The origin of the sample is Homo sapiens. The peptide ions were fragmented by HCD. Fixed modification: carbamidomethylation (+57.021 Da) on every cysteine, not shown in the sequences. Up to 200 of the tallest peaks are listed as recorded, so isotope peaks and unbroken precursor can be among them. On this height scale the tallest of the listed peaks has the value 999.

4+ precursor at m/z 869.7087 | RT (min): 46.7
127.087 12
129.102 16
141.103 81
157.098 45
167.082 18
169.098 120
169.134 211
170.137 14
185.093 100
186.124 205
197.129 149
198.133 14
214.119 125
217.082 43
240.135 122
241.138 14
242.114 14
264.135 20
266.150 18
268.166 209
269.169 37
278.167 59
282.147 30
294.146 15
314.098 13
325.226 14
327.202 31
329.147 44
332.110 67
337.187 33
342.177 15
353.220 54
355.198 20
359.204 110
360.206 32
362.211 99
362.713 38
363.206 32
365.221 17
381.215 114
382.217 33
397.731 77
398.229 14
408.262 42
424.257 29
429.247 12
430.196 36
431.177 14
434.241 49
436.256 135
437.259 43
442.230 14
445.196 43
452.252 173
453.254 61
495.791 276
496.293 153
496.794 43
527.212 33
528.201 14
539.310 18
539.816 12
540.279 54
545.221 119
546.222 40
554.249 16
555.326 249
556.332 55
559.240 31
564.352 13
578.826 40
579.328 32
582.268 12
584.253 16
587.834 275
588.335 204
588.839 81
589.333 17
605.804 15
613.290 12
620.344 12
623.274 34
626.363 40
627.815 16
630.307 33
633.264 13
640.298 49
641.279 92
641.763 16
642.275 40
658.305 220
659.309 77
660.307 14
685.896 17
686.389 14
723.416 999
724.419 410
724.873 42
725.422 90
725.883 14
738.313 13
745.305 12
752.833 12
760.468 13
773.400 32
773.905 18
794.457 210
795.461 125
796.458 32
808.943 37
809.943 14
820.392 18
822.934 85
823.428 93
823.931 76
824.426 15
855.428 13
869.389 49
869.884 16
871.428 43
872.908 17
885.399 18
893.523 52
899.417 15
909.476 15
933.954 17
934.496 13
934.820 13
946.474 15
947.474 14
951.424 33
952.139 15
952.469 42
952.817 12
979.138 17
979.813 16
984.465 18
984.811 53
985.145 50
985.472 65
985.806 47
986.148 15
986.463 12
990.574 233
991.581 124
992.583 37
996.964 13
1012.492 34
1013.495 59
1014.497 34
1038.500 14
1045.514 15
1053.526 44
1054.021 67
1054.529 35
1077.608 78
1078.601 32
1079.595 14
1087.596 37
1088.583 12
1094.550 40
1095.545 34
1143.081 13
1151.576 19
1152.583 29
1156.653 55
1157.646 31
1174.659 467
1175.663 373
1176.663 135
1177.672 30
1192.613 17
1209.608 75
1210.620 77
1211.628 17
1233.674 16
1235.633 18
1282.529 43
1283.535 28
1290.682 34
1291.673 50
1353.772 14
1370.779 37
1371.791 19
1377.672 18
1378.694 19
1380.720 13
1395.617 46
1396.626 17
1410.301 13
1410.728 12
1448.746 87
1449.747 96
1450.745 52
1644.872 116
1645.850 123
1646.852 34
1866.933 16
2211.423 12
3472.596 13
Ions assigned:
359.204 y3 +PSR
555.326 y5 +PV
278.167 y5++
626.363 y6 +A
723.416 y7 +P
362.211 y7++
794.457 y8 +A
397.731 y8++
893.523 y9 +V
990.574 y10 +P
495.791 y10++
1077.608 y11 +S
539.310 y11++
1174.659 y12 +P
587.834 y12++
1370.779 y14 +PV
685.896 y14++
214.119 b2 +NV
329.147 b3 +D
430.196 b4 +T
545.221 b5 +D
658.305 b6 +L
899.417 b9 +PGS
1012.492 b10 +L
933.954 b18++
1053.526 b21++ +PAA
1151.576 b23++ +PV
342.177 y3-NH3
1156.653 y12-H2O
578.826 y12-H2O++
1087.596 y22-H2O++
527.212 b5-H2O
640.298 b6-H2O
641.279 b6-NH3
1143.081 b23-NH3++
186.124 a2
630.307 a6
141.103 int. PA-CO
157.098 int. PS-CO
167.082 int. PS-H2O
169.098 int. PA
169.134 int. PV-CO
185.093 int. PS
197.129 int. PV
217.082 int. DT
240.135 int. PAA
242.114 int. PGS
264.135 int. PSP-H2O
266.150 int. PAP
268.166 int. LPG
282.147 int. PSP
314.098 int. DTD-H2O
325.226 int. KPV
332.110 int. DTD
337.187 int. PAAP
355.198 int. EKP
365.221 int. PVPA
381.215 int. PVPS
431.177 int. VDTD
436.256 int. PVPAA
445.196 int. DTDL
452.252 int. PSPVA
540.279 int. PGSLGQ
170.137 int. PV-CO iso1
198.133 int. PV iso1
241.138 int. PAA iso1
269.169 int. LPG iso1
360.206 y3 iso1
362.713 y7++ iso1
382.217 int. PVPS iso1
398.229 y8++ iso1
437.259 int. PVPAA iso1
453.254 int. PSPVA iso1
496.293 y10++ iso1
496.794 y10++ iso2
539.816 y11++ iso1
546.222 b5 iso1
556.332 y5 iso1
579.328 y12-H2O++ iso1
588.335 y12++ iso1
588.839 y12++ iso2
659.309 b6 iso1
660.307 b6 iso2
724.419 y7 iso1
725.422 y7 iso2
795.461 y8 iso1
796.458 y8 iso2
991.581 y10 iso1
992.583 y10 iso2
1054.021 b21++ iso1
1054.529 b21++ iso2
1157.646 y12-H2O iso1
1175.663 y12 iso1
1176.663 y12 iso2
1177.672 y12 iso3
1371.791 y14 iso1
Assignment: NVDTDLPGSLGQSEEKPVPAAPVPSPVAPAPVPSR, 99%
Mods: none | Formula: C153H247N41O51 | Matched intensity: 74% | Bond coverage: 18 of 34 | Precursor neutral mass: 3474.806 Da